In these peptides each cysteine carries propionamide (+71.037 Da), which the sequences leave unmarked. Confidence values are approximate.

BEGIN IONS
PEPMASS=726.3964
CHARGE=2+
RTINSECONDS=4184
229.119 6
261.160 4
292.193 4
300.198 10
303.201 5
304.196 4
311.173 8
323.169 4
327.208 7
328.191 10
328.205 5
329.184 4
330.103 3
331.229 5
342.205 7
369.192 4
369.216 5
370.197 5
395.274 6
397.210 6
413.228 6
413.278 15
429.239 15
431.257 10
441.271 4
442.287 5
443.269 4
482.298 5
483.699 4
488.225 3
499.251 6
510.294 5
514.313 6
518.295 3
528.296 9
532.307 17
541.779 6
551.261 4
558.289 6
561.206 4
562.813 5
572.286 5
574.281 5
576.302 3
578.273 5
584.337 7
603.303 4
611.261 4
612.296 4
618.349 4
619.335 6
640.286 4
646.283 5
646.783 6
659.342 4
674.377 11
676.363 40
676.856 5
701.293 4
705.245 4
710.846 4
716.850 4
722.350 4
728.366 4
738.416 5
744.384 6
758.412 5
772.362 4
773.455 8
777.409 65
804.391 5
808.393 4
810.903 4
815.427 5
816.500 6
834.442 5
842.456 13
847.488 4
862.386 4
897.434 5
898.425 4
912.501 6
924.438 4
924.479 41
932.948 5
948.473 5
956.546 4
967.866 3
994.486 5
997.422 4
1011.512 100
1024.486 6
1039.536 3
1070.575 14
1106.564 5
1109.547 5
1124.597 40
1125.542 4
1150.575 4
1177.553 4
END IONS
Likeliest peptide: VN[+0.9840]LLSFTGSTQVGK
Conf.: confident
PTMs: deamidation on N2 | Chemical formula: C64H106N16O22 | Calculated monoisotopic mass: 1450.7668 Da | Mass error: +7.9 ppm | Matched intensity: 53% | Cleavages seen: 10 of 13 | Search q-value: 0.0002 | Precursor neutral mass: 1450.778 Da
Identified fragments: 303.201: y3, 431.257: y4, 532.307: y5, 619.335: y6, 676.363: y7, 777.409: y8, 924.479: y9, 1011.512: y10, 1124.597: y11, 676.856: y13^2, 328.191: b3, 441.271: b4, 528.296: b5, 659.342: y7-NH3, 994.486: y10-NH3, 1106.564: y11-H2O, 510.294: b5-H2O, 758.412: b7-H2O, 815.427: b8-H2O, 300.198: a3, 413.278: a4, 229.119: internal N[+0.9840]L, 311.173: internal TQV-H2O, 329.184: internal TQV, 342.205: internal N[+0.9840]LL

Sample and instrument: The sample was prepared from Homo sapiens. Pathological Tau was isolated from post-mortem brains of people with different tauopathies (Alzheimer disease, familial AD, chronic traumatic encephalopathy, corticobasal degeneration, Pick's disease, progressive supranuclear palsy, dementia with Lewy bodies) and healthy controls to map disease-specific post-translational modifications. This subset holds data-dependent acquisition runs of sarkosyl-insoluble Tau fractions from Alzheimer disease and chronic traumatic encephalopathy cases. Recorded for this sample: material: cerebral cortex; clinical group: chronic traumatic encephalopathy; extract: sarkosyl-insoluble fraction. The proteins had been digested by trypsin. Tandem mass spectra were obtained on timsTOF Pro.